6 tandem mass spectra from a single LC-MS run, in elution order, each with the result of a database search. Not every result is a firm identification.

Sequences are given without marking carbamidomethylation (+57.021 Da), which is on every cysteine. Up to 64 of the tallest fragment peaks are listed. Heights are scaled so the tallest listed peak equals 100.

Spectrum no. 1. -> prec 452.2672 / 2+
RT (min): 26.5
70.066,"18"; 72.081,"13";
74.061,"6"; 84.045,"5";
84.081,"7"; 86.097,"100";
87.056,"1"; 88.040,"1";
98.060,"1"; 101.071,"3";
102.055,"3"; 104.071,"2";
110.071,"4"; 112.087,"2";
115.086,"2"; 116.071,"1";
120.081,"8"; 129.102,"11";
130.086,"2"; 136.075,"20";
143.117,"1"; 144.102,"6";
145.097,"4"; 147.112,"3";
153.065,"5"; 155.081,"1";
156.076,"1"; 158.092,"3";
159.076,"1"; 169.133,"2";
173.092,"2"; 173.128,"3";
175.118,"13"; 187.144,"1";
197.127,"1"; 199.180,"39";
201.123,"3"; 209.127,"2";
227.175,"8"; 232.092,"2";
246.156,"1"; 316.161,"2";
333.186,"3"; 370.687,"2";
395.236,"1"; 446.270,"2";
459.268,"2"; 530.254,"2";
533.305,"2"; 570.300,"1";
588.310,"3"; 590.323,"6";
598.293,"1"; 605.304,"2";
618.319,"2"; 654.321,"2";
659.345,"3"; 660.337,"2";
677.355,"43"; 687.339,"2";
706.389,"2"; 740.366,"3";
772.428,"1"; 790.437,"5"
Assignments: 175.118 y1 +R; 246.156 y2 +A; 333.186 y3 +S; 446.270 y4 +L; 533.305 y5 +S; 590.323 y6 +G; 677.355 y7 +S; 790.437 y8 +L; 227.175 b2 +LL; 158.092 y1-NH3; 316.161 y3-NH3; 659.345 y7-H2O; 772.428 y8-H2O; 199.180 a2; 159.076 internal-SA; 173.128 internal-LS-CO; 201.123 internal-LS; 232.092 internal-SGS; 86.097 immonium L/I; 112.087 immonium R-NH3
ID: LLSGSLSAR, firm
Mods: none; Mass error: +1.5 ppm; Share of listed intensity explained: 60%; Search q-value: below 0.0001; Protein: SET domain-containing protein (PTTT1_LOCUS2480, A0A8J9RY90); Residues whose order the peaks leave open: none

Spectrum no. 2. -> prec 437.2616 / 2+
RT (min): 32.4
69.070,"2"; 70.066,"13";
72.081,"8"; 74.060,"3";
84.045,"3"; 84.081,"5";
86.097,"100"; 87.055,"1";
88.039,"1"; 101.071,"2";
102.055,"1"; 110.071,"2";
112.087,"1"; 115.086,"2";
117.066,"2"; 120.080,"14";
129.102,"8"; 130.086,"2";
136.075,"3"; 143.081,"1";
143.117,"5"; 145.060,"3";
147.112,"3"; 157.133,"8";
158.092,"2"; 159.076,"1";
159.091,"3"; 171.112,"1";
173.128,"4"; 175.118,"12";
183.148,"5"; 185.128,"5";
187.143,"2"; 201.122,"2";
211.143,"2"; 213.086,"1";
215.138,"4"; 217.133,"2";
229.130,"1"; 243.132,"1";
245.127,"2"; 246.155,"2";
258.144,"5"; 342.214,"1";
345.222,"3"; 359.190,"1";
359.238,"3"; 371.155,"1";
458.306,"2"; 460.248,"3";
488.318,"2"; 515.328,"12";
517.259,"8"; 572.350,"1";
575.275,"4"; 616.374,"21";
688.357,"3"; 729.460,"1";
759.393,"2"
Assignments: 175.118 y1 +R; 515.328 y4 +NIL; 616.374 y5 +T; 201.122 b2 +TV; 258.144 b3 +G; 359.190 b4 +T; 158.092 y1-NH3; 74.060 a1; 173.128 a2; 159.076 internal-GT; 72.081 immonium V; 86.097 immonium L/I; 87.055 immonium N; 112.087 immonium R-NH3
ID: TVGTNILR, tentative; alternatively EKTLNIR, speculative
Another sequence also explains some of the peaks.

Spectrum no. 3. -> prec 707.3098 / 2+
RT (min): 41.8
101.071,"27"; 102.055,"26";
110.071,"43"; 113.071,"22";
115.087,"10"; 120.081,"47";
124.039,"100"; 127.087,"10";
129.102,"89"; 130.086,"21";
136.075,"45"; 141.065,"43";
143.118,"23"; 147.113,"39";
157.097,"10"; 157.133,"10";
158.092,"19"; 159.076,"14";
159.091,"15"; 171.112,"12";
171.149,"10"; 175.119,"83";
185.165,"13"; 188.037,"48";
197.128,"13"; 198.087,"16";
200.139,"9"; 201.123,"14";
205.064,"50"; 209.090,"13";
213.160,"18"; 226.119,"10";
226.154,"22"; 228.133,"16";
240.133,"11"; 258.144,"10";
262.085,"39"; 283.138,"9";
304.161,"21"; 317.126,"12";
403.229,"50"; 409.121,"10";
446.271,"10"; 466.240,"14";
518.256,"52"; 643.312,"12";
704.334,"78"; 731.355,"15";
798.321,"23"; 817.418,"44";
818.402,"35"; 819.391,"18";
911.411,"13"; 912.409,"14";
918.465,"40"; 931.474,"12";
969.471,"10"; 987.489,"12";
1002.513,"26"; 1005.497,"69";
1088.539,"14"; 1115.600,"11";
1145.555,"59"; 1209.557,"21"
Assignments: 175.119 y1 +R; 304.161 y2 +E; 403.229 y3 +V; 518.256 y4 +D; 704.334 y5 +W; 817.418 y6 +L; 918.465 y7 +T; 1005.497 y8 +S; 1209.557 y10 +GM(+15.99); 205.064 b2 +GM(+15.99); 262.085 b3 +G; 409.121 b4 +M(+15.99); 158.092 y1-NH3; 987.489 y8-H2O; 1088.539 y9-CH4SO; 1145.555 y10-CH4SO; 141.065 b2-CH4SO; 198.087 b3-CH4SO; 102.055 immonium E; 159.091 immonium W
ID: GM(+15.99)GM(+15.99)STLWDVER, firm
Mods: oxidation on M2 and oxidation on M4; Mass error: -1.0 ppm; Share of listed intensity explained: 44%; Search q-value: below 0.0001; Protein: Peroxiredoxin (PHATRDRAFT_22388, B7G6X0); Residues whose order the peaks leave open: G1-M2

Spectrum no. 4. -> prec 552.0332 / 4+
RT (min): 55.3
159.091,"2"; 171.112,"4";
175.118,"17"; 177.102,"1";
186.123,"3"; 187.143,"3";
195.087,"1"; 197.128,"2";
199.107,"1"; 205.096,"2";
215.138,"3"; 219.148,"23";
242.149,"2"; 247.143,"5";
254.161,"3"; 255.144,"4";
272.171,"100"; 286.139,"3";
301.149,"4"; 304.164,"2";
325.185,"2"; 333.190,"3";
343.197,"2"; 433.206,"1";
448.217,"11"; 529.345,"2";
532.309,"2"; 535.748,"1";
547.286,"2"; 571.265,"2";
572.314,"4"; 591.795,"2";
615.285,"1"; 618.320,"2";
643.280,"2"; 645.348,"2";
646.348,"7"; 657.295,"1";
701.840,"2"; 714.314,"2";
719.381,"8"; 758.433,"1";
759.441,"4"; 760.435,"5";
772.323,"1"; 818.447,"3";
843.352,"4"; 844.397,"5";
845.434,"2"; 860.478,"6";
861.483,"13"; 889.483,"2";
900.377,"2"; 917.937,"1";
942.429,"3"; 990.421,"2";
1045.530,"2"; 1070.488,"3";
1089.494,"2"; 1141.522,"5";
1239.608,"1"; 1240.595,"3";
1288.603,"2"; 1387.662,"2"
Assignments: 175.118 y1 +R; 272.171 y2 +P; 572.314 y5 +GKD; 719.381 y6 +F; 818.447 y7 +V; 889.483 y8 +A; 247.143 b2 +VF; 304.164 b3 +G; 1089.494 b10; 1387.662 b13 +VQA; 254.161 y2-H2O; 255.144 y2-NH3; 219.148 a2; 171.112 internal-GL; 177.102 internal-FG-CO; 186.123 internal-GK; 195.087 internal-GH; 205.096 internal-FG; 286.139 internal-GLD; 301.149 internal-GKD; 333.190 internal-FGK; 433.206 internal-FGLD; 448.217 internal-FGKD
ID: VFGLDYGHAEVQAVFGKDPR, good
Mods: none; Mass error: +1.0 ppm; Share of listed intensity explained: 65%; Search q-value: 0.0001; Protein: FAD/NAD(P)-binding domain-containing protein (PTTT1_LOCUS10684, A0A8J9TGN5); Residues whose order the peaks leave open: V1-F2, L4-E10, V11-Q12, G16-D18

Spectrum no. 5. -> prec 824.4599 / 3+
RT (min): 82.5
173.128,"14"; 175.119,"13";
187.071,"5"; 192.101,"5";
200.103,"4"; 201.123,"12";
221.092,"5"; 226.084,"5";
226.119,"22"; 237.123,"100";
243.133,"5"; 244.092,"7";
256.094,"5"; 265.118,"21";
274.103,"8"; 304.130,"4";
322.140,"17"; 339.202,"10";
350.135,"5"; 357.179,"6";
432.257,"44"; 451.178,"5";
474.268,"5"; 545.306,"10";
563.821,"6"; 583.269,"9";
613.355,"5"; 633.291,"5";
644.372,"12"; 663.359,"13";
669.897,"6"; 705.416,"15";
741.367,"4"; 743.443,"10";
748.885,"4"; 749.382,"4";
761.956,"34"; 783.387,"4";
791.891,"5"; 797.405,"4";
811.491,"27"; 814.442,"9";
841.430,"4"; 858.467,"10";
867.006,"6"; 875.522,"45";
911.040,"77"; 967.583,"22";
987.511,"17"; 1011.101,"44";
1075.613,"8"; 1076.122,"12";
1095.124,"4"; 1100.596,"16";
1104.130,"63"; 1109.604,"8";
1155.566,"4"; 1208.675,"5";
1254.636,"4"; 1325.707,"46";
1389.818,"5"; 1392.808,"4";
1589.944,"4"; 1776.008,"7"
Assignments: 175.119 y1 +R; 432.257 y4 +SLG; 814.442 y8; 563.821 y11++ +GVR; 613.355 y12++ +V; 669.897 y13++ +L; 705.416 y14++ +A; 761.956 y15++ +L; 811.491 y16++ +V; 875.522 y17++ +Q; 911.040 y18++ +A; 967.583 y19++ +L; 1011.101 y20++ +S; 1075.613 y21++ +E; 1104.130 y22++ +G; 265.118 b2 +TY; 322.140 b3 +G; 451.178 b4 +E; 1109.604 y11-NH3; 1208.675 y12-NH3; 1392.808 y14-NH3; 867.006 y17-NH3++; 1095.124 y22-H2O++; 304.130 b3-H2O; 633.291 b6-H2O; 237.123 a2; 173.128 internal-SL-CO; 187.071 internal-GE; 200.103 internal-AQ; 201.123 internal-SL; 221.092 internal-YG; 256.094 internal-GES-H2O; 274.103 internal-GES; 350.135 internal-YGE; 1076.122 y21++ 13C
ID: TYGESLAQVLALVGVRPVADSLGR, firm
Mods: none; Mass error: +1.4 ppm; Share of listed intensity explained: 72%; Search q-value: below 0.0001; Protein: magnesium chelatase (CHLH, B5Y3F4); Residues whose order the peaks leave open: T1-Y2, G14-R16, P17-D20, S21-G23

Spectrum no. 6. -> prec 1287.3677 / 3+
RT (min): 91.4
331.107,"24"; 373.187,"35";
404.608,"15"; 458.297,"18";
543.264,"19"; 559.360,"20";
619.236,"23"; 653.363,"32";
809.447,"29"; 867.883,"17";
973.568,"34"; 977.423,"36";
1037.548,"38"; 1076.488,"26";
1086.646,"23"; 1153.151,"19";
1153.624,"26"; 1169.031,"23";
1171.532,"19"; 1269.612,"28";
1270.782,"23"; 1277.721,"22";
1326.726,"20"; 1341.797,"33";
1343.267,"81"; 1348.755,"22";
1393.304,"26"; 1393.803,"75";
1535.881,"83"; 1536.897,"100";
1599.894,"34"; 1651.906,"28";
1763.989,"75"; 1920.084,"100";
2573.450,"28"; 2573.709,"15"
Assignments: 559.360 y5; 973.568 y9; 1086.646 y10 +I; 1270.782 y12 +AL; 1341.797 y13 +A; 1535.881 y15 +GH; 1763.989 y17 +LD; 1920.084 y19 +GV; 1153.151 y23++; 1343.267 y27++; 1599.894 y32++; 373.187 b3 +VIC; 977.423 b9; 1076.488 b10 +V; 1277.721 y26-H2O++; 543.264 b5-H2O; 1536.897 y15 13C
ID: VICSTTADEVVLPGLTGQVGVLDGHAALITALETGLLR, good
Mods: only the fixed ones; Mass error: +1.2 ppm; Share of listed intensity explained: 60%; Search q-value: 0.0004; Protein: ATP synthase epsilon chain, chloroplastic (atpE, A0T0D1); Residues whose order the peaks leave open: V1-C3, S4-T6, A7-E9, L12-L15, T16-V19, G20-V21, L22-D23, G24-H25, A27-L28, T30-E33, T34-R38

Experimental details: The sample is from Phaeodactylum tricornutum. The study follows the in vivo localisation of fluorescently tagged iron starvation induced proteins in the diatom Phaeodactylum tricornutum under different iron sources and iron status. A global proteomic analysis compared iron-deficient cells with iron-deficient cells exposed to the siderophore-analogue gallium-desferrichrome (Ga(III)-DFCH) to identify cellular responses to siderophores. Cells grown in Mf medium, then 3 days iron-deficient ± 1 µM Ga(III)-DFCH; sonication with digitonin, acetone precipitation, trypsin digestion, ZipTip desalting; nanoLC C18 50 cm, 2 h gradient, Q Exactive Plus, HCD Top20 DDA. Sample conditions: material: cells. Digest: trypsin. Instrument used: Q Exactive Plus.